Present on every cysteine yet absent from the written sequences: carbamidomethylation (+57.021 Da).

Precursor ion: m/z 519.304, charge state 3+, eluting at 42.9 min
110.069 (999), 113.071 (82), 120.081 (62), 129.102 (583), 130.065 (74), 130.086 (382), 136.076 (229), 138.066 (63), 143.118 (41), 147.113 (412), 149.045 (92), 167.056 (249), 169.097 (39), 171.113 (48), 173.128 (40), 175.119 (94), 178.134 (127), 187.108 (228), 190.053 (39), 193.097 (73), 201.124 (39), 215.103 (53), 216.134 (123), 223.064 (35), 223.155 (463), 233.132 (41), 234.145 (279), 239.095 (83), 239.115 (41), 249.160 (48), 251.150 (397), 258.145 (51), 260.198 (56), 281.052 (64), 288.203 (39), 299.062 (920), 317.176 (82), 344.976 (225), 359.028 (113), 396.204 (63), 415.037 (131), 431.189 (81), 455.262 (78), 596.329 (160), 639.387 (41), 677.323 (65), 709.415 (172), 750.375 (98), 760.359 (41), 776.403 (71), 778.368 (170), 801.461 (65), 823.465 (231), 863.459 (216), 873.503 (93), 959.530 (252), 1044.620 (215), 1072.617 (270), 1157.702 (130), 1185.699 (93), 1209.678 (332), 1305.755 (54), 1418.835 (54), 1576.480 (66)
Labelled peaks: 147.113 [y1], 234.145 [y2], 873.503 [y9], 1305.755 [y12], 1418.835 [y13], 251.150 [b2], 1209.678 [b11], 129.102 [y1-H2O], 130.086 [y1-NH3], 216.134 [y2-H2O], 396.204 [b3-H2O], 223.155 [a2], 258.145 [int. GLS], 110.069 [immonium H], 136.076 [immonium Y]
Peptide call: HLYIRPTGLTGLSK
Conf.: probable
Other contenders: nothing close
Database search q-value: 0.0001 | Order not fixed by the main ion series: Y3-R5, P6-G11

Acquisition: The sample analysed here came from Schistosoma mansoni. Conditions of this sample: material: esophageal fragment; time: adult, 45 days after mouse infection. Digestion enzyme: trypsin.